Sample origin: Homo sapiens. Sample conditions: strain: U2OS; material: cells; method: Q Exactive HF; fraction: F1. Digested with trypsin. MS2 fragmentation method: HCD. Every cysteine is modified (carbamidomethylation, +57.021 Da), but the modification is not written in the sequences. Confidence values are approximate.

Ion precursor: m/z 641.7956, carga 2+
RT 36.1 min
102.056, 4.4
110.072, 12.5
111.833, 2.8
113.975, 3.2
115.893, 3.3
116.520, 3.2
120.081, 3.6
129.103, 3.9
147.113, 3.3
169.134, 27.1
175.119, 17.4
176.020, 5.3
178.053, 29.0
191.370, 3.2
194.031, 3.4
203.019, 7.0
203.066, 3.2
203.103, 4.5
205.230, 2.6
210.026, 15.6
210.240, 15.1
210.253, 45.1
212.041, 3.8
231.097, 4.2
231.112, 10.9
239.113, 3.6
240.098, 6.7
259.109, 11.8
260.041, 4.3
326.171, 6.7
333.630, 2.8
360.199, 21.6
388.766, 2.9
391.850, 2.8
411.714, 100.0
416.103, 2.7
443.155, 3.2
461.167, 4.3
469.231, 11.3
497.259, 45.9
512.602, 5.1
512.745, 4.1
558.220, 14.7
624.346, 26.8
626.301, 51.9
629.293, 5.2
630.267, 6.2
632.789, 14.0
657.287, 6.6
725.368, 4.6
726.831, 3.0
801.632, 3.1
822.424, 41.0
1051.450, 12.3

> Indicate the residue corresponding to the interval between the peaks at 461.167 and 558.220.
Spacing 97.053 -> proline (P), residue mass 97.053.

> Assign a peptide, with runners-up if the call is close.
[Gln->pyro-Glu]-QFSDPVEHGQR (near certain)

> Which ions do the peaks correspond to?
mz,ion
102.056,E immonium
110.072,H immonium
120.081,F immonium
175.119,y1+
203.066,int. SD
231.112,a2+
259.109,b2+
326.171,int. PVE
360.199,y3+
411.714,y7++
443.155,b4-H2O+
461.167,b4+
469.231,y8++
497.259,y4+
512.745,y9++
558.220,b5+
626.301,y5+
629.293,a6+
632.789,precursor-H2O++
657.287,b6+
725.368,y6+
822.424,y7+

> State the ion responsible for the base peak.
That's y7++ at m/z 411.714, in other words the last 7 residues (PVEHGQR), charge 2+.

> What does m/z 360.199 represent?
m/z 360.199 corresponds to y3+, i.e. the last 3 residues (GQR), charge 1+.